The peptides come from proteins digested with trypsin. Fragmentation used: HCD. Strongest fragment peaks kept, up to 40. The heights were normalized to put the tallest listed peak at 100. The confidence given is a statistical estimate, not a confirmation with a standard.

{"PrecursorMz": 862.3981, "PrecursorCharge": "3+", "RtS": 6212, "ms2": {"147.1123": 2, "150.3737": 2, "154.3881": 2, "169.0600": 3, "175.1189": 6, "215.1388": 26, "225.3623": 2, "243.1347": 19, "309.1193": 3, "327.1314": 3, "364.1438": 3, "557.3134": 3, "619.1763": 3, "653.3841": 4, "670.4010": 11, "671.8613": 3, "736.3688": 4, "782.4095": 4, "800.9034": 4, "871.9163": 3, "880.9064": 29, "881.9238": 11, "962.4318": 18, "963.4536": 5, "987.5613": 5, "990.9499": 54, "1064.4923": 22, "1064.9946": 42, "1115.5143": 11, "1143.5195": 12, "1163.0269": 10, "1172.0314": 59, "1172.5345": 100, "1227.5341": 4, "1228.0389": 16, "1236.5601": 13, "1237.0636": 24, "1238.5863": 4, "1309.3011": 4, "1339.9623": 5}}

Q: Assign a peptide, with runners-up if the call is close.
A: IEGGTFGYC(cam)EETEEAIEPERLR
Reliability: 99%
Could also be: none

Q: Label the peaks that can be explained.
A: 175.1189 (y1), 215.1388 (a2), 243.1347 (b2), 653.3841 (y5-NH3), 670.4010 (y5), 671.8613 (y11^2), 736.3688 (y12^2), 782.4095 (y6-NH3), 800.9034 (y13^2), 871.9163 (y14-H2O^2), 880.9064 (y14^2), 962.4318 (y15^2), 990.9499 (y16^2), 1064.4923 (y17^2), 1064.9946 (y17^2 isotope), 1143.5195 (y19^2), 1163.0269 (y20-H2O^2), 1172.0314 (y20^2), 1172.5345 (y20^2 isotope), 1227.5341 (y21-H2O^2), 1228.0389 (y21-NH3^2), 1236.5601 (y21^2), 1237.0636 (y21^2 isotope)